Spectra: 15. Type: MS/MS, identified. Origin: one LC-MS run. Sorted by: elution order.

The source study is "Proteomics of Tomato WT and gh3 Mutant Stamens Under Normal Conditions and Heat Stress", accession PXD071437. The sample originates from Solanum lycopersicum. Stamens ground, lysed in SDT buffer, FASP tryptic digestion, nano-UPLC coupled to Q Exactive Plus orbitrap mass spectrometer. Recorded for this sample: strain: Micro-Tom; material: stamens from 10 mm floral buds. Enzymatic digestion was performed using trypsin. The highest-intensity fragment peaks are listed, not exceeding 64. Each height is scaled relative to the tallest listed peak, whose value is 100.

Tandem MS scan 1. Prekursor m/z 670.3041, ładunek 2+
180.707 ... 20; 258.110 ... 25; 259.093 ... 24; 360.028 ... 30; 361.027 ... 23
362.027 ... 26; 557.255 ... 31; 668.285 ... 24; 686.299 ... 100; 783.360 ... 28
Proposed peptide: KPSDEEPPPSQE
How sure: 90%
Other candidates: none close
Explained intensity: 70% | Bonds covered: 3 of 11 | Organism: Solanum lycopersicum
Annotation: y2-H2O 258.110; y2-NH3 259.093; b5 557.255; b6-H2O 668.285; b6 686.299; b7 783.360

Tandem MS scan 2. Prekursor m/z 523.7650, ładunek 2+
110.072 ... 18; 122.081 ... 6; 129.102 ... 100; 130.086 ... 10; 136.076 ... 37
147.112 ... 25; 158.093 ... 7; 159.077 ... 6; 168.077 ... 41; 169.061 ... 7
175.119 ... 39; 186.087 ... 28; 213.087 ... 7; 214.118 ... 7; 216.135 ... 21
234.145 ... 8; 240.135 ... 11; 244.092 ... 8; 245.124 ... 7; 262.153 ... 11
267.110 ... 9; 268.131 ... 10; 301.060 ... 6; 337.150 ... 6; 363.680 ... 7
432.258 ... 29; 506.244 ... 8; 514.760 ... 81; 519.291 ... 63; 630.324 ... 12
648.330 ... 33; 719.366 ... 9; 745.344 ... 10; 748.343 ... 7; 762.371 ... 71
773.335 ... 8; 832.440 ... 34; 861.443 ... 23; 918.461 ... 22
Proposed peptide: QGVNESGLSR
How sure: 99%
Other candidates: none close
Explained intensity: 60% | Bonds covered: 8 of 9 | Organism: Solanum lycopersicum
Annotation: a2 158.093; b2-H2O 168.077; b2-NH3 169.061; y1 175.119; b2 186.087; int VN 214.118; int NE 244.092; y2-NH3 245.124; y2 262.153; b3-NH3 268.131; y4 432.258; prec-H2O++ 514.760; y5 519.291; y6-H2O 630.324; y6 648.330; y7-NH3 745.344; y7 762.371; y8 861.443; y9 918.461

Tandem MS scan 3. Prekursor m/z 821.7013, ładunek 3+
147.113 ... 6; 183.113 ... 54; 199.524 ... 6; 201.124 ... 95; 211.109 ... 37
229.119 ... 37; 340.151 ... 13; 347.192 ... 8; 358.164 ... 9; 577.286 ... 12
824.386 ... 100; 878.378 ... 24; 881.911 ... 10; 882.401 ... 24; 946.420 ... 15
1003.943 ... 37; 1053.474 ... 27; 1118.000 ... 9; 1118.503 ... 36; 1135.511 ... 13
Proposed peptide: EVEVDEDPSEAKKEGEDETAEK
How sure: 99%
Other candidates: none close
Explained intensity: 85% | Bonds covered: 11 of 21 | Organism: Solanum lycopersicum
Annotation: y1 147.113; a2 201.124; b2-H2O 211.109; b2 229.119; b3-H2O 340.151; y3 347.192; b3 358.164; y5 577.286; y15++ 824.386; y8 878.378; y16++ 881.911; y17++ 946.420; y18++ 1003.943; y19++ 1053.474; y20++ 1118.000; y10-NH3 1118.503; y10 1135.511

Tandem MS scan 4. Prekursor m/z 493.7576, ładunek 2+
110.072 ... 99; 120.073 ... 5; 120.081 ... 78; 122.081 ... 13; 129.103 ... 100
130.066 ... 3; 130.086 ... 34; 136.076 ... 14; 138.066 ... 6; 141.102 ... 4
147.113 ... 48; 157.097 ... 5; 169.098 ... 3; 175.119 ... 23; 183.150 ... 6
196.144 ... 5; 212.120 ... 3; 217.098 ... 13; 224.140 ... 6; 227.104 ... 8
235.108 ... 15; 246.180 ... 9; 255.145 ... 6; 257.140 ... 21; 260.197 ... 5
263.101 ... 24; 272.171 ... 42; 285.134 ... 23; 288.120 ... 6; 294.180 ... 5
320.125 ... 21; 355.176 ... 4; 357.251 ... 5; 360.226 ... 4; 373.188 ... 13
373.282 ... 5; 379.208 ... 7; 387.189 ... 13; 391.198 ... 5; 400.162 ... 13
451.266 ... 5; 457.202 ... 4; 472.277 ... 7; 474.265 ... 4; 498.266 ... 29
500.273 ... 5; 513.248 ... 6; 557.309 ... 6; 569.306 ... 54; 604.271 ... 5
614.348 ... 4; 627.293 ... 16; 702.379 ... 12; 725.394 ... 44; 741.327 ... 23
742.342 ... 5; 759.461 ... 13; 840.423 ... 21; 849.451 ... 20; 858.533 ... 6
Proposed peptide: HFDINNVK
How sure: 99%
Other candidates: none close
Explained intensity: 51% | Bonds covered: 7 of 7 | Organism: Solanum lycopersicum
Annotation: imm. H 110.072; imm. F 120.081; y1-H2O 129.103; y1-NH3 130.086; y1 147.113; y2 246.180; a2 257.140; b2 285.134; y5++ 294.180; y3 360.226; b3 400.162; int DINN 457.202; y4 474.265; b4 513.248; b5 627.293; y6 702.379; b6 741.327; y7 849.451
Likely also present: FDGVAPEPR (2+), giving y1 175.119; b2 263.101; y2 272.171; b3 320.125; y4 498.266; y5 569.306; y7 725.394; y8 840.423

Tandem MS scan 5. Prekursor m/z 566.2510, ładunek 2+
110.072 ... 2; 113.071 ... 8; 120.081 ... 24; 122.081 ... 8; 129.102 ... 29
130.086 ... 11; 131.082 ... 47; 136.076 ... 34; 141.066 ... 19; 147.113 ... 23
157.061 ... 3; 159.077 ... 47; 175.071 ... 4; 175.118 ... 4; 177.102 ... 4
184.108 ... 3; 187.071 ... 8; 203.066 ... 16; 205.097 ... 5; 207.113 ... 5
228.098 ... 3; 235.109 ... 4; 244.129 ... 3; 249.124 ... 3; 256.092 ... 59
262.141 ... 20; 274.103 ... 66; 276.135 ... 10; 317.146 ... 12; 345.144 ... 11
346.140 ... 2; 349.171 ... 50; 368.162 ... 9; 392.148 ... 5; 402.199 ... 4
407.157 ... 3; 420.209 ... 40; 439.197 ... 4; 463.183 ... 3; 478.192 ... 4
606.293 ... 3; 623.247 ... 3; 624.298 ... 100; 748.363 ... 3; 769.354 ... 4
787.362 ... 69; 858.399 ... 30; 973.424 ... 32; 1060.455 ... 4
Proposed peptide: ASDAYGFASDK
How sure: 99%
Other candidates: none close
Explained intensity: 94% | Bonds covered: 9 of 10 | Organism: Solanum lycopersicum
Annotation: imm. F 120.081; y1-H2O 129.102; y1-NH3 130.086; a2 131.082; imm. Y 136.076; b2-H2O 141.066; y1 147.113; b2 159.077; int SD-CO 175.071; int GF-CO 177.102; int DA 187.071; int SD 203.066; int GF 205.097; int AY-CO 207.113; int AY 235.109; y2-H2O 244.129; b3-H2O 256.092; y2 262.141; b3 274.103; int GFA 276.135; a4 317.146; b4 345.144; y3 349.171; int YGF 368.162; y4-H2O 402.199; int DAYG 407.157; y4 420.209; int AYGF 439.197; y6-H2O 606.293; y6 624.298; y7-H2O 769.354; y7 787.362; y8 858.399; y9 973.424; y10 1060.455

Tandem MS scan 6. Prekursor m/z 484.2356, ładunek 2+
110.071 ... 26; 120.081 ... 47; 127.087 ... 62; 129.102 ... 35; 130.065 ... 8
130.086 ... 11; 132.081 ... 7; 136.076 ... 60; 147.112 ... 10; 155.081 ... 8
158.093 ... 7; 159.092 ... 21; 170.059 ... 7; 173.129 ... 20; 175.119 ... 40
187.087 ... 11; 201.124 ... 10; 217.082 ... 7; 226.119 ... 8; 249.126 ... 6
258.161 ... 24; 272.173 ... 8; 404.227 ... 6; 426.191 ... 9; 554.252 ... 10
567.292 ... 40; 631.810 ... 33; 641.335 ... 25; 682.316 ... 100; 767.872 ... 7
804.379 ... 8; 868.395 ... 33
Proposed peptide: VWDYQTR
How sure: 99%
Other candidates: none close
Explained intensity: 48% | Bonds covered: 5 of 6 | Organism: Solanum lycopersicum
Annotation: imm. Y 136.076; y1-NH3 158.093; imm. W 159.092; y1 175.119; a2 258.161; y3 404.227; y6-NH3++ 426.191; y4 567.292; y5 682.316; y6 868.395

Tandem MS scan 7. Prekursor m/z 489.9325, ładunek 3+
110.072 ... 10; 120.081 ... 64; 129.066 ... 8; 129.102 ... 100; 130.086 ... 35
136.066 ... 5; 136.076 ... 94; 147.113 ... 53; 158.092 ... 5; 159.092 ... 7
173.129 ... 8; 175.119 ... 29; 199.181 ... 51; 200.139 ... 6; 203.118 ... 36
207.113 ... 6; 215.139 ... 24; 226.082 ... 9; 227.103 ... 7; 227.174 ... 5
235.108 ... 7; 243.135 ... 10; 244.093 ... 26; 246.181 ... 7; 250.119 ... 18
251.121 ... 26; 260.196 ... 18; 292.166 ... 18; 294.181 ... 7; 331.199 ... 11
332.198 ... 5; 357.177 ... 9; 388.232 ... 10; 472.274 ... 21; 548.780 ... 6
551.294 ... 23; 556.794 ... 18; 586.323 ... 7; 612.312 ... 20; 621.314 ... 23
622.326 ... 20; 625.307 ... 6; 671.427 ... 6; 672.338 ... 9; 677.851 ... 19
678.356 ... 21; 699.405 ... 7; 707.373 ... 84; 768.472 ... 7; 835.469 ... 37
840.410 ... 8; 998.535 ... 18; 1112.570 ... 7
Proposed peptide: ILENYKGFENLK
How sure: 99%
Other candidates: none close
Explained intensity: 69% | Bonds covered: 8 of 11 | Organism: Solanum lycopersicum
Annotation: imm. F 120.081; y1-H2O 129.102; y1-NH3 130.086; imm. Y 136.076; y1 147.113; a2 199.181; int LE-CO 215.139; int EN-H2O 226.082; b2 227.174; int LE 243.135; int EN 244.093; y2 260.196; int YK 292.166; int LEN 357.177; y9++ 556.794; y10-H2O++ 612.312; y10++ 621.314; y11++ 677.851; y11++ isotope 678.356; y6 707.373; y7 835.469; y8 998.535; y9 1112.570

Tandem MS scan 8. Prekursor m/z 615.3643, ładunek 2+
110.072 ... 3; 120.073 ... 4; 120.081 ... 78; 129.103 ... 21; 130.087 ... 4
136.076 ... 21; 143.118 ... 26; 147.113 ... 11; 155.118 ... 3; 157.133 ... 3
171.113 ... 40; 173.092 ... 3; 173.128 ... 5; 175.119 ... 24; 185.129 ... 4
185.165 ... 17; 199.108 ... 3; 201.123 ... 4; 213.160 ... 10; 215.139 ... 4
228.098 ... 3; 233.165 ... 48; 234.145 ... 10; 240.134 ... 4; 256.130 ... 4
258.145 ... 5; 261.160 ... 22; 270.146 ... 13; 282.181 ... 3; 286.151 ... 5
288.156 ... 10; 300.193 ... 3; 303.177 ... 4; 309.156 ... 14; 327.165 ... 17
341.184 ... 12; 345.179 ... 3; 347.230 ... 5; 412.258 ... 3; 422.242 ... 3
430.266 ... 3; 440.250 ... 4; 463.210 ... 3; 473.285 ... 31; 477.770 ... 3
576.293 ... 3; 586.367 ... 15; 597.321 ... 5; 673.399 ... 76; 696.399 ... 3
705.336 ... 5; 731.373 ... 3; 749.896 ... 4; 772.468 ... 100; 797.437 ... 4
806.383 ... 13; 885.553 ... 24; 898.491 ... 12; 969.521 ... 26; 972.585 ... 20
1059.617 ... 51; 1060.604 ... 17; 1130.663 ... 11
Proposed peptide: VASSIVSLGIQR
How sure: 99%
Other candidates: none close
Explained intensity: 58% | Bonds covered: 10 of 11 | Organism: Solanum lycopersicum
Annotation: a2 143.118; b2 171.113; int SI-CO 173.128; y1 175.119; int IV-CO 185.165; int SI 201.123; int IV 213.160; b3-H2O 240.134; b3 258.145; int SSI-H2O 270.146; int SIV-H2O 282.181; y2-NH3 286.151; int SSI 288.156; int SIV 300.193; y2 303.177; b4-H2O 327.165; b4 345.179; int LGIQ 412.258; b5-H2O 440.250; y4 473.285; y5 586.367; y6 673.399; y7 772.468; y8 885.553; y9 972.585; y10 1059.617; y11 1130.663

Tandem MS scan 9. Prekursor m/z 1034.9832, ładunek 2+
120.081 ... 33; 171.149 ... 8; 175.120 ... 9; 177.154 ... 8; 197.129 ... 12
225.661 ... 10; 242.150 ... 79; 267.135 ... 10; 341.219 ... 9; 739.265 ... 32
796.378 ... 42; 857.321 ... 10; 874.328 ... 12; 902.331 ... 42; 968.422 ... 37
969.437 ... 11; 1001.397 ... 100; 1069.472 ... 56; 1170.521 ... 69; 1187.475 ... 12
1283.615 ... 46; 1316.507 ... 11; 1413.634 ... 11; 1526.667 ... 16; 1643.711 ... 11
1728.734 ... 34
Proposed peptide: AAVVSDNELTTGDYSNAWR
How sure: 99%
Other candidates: none close
Explained intensity: 54% | Bonds covered: 9 of 18
Annotation: y1 175.120; b3 242.150; b4 341.219; y6 796.378; y8 968.422; y9 1069.472; y10 1170.521; y11 1283.615; y13 1526.667; y15 1728.734

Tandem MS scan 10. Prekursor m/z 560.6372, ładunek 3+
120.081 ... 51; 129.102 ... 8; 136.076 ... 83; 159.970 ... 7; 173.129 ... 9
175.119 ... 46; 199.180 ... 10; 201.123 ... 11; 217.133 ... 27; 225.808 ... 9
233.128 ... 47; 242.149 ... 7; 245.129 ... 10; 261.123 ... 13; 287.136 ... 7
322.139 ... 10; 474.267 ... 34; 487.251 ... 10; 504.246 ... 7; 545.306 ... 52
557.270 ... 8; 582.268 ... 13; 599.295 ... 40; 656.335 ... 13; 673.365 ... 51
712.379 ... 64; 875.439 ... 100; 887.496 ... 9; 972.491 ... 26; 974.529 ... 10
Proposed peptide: ISYAASLSTLQAAVER
How sure: 90%
Other candidates: none close
Explained intensity: 43% | Bonds covered: 7 of 15 | Organism: Solanum lycopersicum
Annotation: imm. Y 136.076; a2 173.129; y1 175.119; b2 201.123; int LQ 242.149; y2-NH3 287.136; int SYA 322.139; y4 474.267; y5 545.306; y6-NH3 656.335; y6 673.365; y8 887.496; y9 974.529

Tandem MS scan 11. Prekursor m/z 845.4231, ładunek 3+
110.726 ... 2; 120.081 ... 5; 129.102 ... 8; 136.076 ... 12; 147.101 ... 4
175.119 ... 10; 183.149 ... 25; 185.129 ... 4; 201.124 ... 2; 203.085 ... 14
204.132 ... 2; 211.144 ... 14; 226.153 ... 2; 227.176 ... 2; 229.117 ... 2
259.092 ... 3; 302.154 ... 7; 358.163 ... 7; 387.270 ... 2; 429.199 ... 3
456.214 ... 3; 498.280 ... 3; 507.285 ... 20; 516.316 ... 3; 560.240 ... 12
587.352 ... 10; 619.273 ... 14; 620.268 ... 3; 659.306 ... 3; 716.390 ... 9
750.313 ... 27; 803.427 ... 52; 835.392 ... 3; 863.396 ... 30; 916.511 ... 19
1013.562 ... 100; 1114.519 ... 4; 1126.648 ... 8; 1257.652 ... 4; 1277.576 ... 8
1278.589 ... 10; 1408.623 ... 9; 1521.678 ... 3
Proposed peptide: MAVEEVPKDDYMLPLSEAEVLR
How sure: 99%
Other candidates: none close
Explained intensity: 85% | Bonds covered: 15 of 21 | Organism: Solanum lycopersicum
Annotation: imm. Y 136.076; y1 175.119; int LP-CO 183.149; int LS 201.124; b2 203.085; int LP 211.144; int PK 226.153; int VE 229.117; int EE 259.092; b3 302.154; int VEE 358.163; y3 387.270; int AVEE 429.199; y9-H2O++ 498.280; y9++ 507.285; y4 516.316; b5 560.240; y5 587.352; int PKDDY 619.273; b6 659.306; y6 716.390; int PKDDYM 750.313; y7 803.427; y8 916.511; y9 1013.562; b10 1114.519; y10 1126.648; b11 1277.576; b11 isotope 1278.589; b12 1408.623

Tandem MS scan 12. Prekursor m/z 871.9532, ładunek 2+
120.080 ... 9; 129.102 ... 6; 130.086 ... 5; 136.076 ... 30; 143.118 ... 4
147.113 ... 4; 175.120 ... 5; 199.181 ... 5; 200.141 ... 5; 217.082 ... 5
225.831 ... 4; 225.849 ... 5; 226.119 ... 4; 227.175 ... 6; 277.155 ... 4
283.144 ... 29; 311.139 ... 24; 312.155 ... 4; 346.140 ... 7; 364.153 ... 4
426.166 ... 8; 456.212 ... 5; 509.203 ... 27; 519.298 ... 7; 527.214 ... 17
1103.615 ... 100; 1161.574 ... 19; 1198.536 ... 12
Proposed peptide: YFDTIPVTSSLC[Carbamidomethyl]VLK
How sure: 90%
Other candidates: none close
Explained intensity: 77% | Bonds covered: 6 of 14 | Organism: Solanum lycopersicum
Annotation: imm. F 120.080; y1-H2O 129.102; y1-NH3 130.086; imm. Y 136.076; y1 147.113; int DT 217.082; a2 283.144; b2 311.139; int FDT-H2O 346.140; int FDT 364.153; b3 426.166; b4-H2O 509.203; y4 519.298; b4 527.214; y10 1103.615

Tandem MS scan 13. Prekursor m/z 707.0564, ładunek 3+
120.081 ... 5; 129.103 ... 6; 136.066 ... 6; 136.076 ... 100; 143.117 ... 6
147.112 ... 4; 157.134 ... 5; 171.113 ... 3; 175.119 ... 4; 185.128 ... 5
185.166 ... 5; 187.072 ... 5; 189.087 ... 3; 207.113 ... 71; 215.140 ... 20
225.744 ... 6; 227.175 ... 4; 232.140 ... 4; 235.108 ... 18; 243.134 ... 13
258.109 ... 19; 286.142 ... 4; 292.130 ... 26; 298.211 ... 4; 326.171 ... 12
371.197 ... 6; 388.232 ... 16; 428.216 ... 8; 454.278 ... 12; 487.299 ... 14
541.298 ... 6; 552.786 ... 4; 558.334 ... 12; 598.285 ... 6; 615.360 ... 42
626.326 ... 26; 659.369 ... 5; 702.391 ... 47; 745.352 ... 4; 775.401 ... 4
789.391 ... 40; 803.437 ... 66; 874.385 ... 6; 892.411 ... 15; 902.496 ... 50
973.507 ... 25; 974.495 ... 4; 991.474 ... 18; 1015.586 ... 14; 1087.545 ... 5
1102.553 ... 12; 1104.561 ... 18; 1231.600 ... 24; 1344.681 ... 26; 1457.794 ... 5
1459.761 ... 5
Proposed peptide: ELTSQGFEVILVTSGAVGVGR
How sure: 90%
Other candidates: none close
Explained intensity: 45% | Bonds covered: 13 of 20 | Organism: Solanum lycopersicum
Annotation: imm. F 120.081; int AV-CO 143.117; int AV 171.113; y1 175.119; int TS 189.087; a2 215.140; int IL 227.175; y2 232.140; b2 243.134; b3-H2O 326.171; y4 388.232; y5 487.299; y6 558.334; b6-H2O 598.285; y7 615.360; y8 702.391; b7-H2O 745.352; y9 803.437; b8-H2O 874.385; b8 892.411; y10 902.496; b9 991.474; y11 1015.586; b10-NH3 1087.545; b10 1104.561

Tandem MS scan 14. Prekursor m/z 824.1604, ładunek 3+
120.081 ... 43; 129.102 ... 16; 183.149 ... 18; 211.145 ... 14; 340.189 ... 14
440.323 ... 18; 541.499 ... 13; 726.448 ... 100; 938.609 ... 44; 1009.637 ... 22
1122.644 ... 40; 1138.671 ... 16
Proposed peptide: KVLVPIANGTEPIEAIVPIDILR
How sure: 90%
Other candidates: none close
Explained intensity: 71% | Bonds covered: 6 of 22 | Organism: Solanum lycopersicum
Annotation: b2-NH3 211.145; b4 440.323; y6 726.448; y8 938.609; y9 1009.637; b11 1122.644; y10 1138.671

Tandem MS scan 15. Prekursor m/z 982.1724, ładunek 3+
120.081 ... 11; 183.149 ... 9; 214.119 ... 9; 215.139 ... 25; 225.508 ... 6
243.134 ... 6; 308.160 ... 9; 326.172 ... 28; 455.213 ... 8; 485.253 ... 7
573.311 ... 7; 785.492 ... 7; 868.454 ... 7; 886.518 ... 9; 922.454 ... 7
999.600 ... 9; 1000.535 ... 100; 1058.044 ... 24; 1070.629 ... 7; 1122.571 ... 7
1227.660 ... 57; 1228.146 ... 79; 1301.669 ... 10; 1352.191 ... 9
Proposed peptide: EITFPLEDPEGINPPRDVLLVDYFR
How sure: 90%
Other candidates: none close
Explained intensity: 47% | Bonds covered: 5 of 24
Annotation: imm. F 120.081; a2 215.139; b2 243.134; b3-H2O 326.172; int PLED 455.213; y3 485.253; y17++ 1000.535; y18++ 1058.044; y19++ 1122.571